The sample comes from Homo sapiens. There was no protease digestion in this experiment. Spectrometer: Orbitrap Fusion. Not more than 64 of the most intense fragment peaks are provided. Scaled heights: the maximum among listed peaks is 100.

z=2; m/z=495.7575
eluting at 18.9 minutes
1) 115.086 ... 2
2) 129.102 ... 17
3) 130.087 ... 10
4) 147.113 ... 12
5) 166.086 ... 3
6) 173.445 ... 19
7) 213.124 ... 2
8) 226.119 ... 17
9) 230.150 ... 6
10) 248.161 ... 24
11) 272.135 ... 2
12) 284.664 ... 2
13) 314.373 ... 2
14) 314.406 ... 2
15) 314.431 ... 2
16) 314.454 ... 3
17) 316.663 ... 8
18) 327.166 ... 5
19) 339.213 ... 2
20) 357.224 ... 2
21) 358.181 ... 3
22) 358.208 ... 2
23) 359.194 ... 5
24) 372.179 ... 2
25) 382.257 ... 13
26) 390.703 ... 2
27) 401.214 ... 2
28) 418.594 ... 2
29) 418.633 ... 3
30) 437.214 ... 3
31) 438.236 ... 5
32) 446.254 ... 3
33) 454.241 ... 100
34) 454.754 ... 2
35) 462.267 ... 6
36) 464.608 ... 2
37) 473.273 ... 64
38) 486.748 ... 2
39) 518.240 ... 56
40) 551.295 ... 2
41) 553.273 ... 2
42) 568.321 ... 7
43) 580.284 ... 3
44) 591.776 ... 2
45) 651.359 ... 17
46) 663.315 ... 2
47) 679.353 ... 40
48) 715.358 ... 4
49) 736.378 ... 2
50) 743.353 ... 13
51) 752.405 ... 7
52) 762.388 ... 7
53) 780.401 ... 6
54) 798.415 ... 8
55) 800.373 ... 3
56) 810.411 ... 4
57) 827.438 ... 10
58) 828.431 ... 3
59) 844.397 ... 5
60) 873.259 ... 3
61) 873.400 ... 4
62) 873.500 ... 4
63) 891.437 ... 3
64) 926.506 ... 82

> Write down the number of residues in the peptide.
8 residues.

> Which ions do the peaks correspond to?
y1 +K = 147.11 | y2 +T = 248.16 | y4 +PQ = 473.27 | y7 +M(ox)RD = 891.44 | b4 = 518.24 | b6 +PQ = 743.35 | b6++ = 372.18 | b7 +T = 844.40 | y1-H2O = 129.10 | y1-NH3 = 130.09 | y2-H2O = 230.15 | y3-H2O = 358.21 | y3-NH3 = 359.19 | y7-CH4SO = 827.44 | y7-H2O++ = 437.21 | b3-CH4SO = 339.21 | b4-CH4SO = 454.24 | b5-CH4SO = 551.30 | b6-CH4SO = 679.35 | b7-CH4SO = 780.40 | a6 = 715.36 | p-H2O++ = 486.75 | PQT internal = 327.17

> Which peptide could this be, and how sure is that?
#1 VM(ox)RDPQTK | 0.98

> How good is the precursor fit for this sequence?
Expected m/z 495.7555; deviation +4.1 ppm.

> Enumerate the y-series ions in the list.
y1, y2, y4 and y7.